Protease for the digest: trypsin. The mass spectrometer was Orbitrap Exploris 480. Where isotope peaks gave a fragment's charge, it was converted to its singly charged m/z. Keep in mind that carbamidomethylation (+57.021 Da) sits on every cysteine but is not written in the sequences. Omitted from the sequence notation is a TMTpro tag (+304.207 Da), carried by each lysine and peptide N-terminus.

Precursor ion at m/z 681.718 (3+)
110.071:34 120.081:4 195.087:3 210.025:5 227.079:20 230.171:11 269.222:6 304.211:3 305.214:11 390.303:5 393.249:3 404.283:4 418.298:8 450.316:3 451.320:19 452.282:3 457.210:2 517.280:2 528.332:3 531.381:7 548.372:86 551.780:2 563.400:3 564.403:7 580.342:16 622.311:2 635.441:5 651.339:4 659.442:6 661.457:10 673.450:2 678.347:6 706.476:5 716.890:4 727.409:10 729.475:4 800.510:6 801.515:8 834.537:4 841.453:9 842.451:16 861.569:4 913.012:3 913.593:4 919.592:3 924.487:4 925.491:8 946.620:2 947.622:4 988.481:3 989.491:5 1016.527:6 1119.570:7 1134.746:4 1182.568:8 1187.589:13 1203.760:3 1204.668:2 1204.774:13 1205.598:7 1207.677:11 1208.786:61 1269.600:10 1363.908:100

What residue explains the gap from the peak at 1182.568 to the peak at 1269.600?
The difference is 87.032, which corresponds to serine (S), residue mass 87.032.

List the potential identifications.
FGAFNM[Oxidation]HGSLLPK
Probability: 99%
Next best: none found

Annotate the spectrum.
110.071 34 immonium H
120.081 4 immonium F
195.087 3 unassigned
210.025 5 unassigned
227.079 20 unassigned
230.171 11 unassigned
269.222 6 unassigned
304.211 3 unassigned
305.214 11 intact tag
390.303 5 unassigned
393.249 3 unassigned
404.283 4 unassigned
418.298 8 unassigned
450.316 3 unassigned
451.320 19 y1
452.282 3 b1
457.210 2 unassigned
517.280 2 unassigned
528.332 3 y7^2+
531.381 7 unassigned
548.372 86 y2
551.780 2 unassigned
563.400 3 unassigned
564.403 7 unassigned
580.342 16 b3
622.311 2 unassigned
635.441 5 unassigned
651.339 4 unassigned
659.442 6 unassigned
661.457 10 y3
673.450 2 unassigned
678.347 6 unassigned
706.476 5 unassigned
716.890 4 unassigned
727.409 10 b4
729.475 4 unassigned
800.510 6 unassigned
801.515 8 unassigned
834.537 4 unassigned
841.453 9 b5
842.451 16 unassigned
861.569 4 y5
913.012 3 unassigned
913.593 4 unassigned
919.592 3 unassigned
924.487 4 b6-CH4SO
925.491 8 unassigned
946.620 2 unassigned
947.622 4 unassigned
988.481 3 b6
989.491 5 unassigned
1016.527 6 unassigned
1119.570 7 unassigned
1134.746 4 unassigned
1182.568 8 b8
1187.589 13 unassigned
1203.760 3 unassigned
1204.668 2 unassigned
1204.774 13 unassigned
1205.598 7 b9-CH4SO
1207.677 11 unassigned
1208.786 61 unassigned
1269.600 10 b9
1363.908 100 unassigned

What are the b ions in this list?
b1, b3, b4, b5, b6, b8 and b9.